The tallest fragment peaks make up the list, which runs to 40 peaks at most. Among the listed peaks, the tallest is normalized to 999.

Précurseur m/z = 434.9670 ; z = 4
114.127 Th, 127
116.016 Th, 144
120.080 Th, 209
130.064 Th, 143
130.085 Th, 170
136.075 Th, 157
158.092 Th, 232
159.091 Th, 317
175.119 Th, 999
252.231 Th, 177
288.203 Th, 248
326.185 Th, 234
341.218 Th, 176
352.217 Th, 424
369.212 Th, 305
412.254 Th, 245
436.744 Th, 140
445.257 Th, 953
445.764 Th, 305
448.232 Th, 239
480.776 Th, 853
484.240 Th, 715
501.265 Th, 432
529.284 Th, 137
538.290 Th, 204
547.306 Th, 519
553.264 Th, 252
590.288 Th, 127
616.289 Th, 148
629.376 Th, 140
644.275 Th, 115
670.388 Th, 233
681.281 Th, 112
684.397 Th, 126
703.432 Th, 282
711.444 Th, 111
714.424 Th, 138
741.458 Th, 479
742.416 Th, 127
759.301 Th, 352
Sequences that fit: {"ETK[Dimethyl]DC[Carbamidomethyl]DAWK[Dimethyl]VC[Carbamidomethyl]LR": "85%"}
Modifications: dimethylation on K3, carbamidomethylation on C5, dimethylation on K9 and carbamidomethylation on C11 | Elemental formula: C74H121N21O23S2 | Intensity explained: 61% | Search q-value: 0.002 | Protein: Ornithine aminotransferase, mitochondrial (Oat, P29758) | Taxon: Mus musculus | Measured neutral mass: 1735.839 Da | Residues whose order the peaks leave open: E1-C5
What each peak is: 158.092 y1-NH3, 159.091 imm. W, 175.119 y1, 288.203 y2, 352.217 y5++, 369.212 b3-H2O, 436.744 y6-NH3++, 445.257 y6++, 448.232 y3, 480.776 y7++, 484.240 b4-H2O, 529.284 y8-H2O++, 538.290 y8++, 547.306 y4, 644.275 b5-H2O, 703.432 y5, 759.301 b6-H2O

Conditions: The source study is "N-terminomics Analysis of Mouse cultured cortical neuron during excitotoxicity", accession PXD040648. Sample source (organism): Mus musculus. Experimental condition: strain: C57BL/6; material: primary cortical neurons (embryonic, 7 days in vitro); medium: neurobasal medium with B27; extract: N-terminal peptide enrichment (TAILS); fraction: fraction 1. Cleaved with trypsin. Fragment spectra were generated by HCD and measured on LTQ Orbitrap.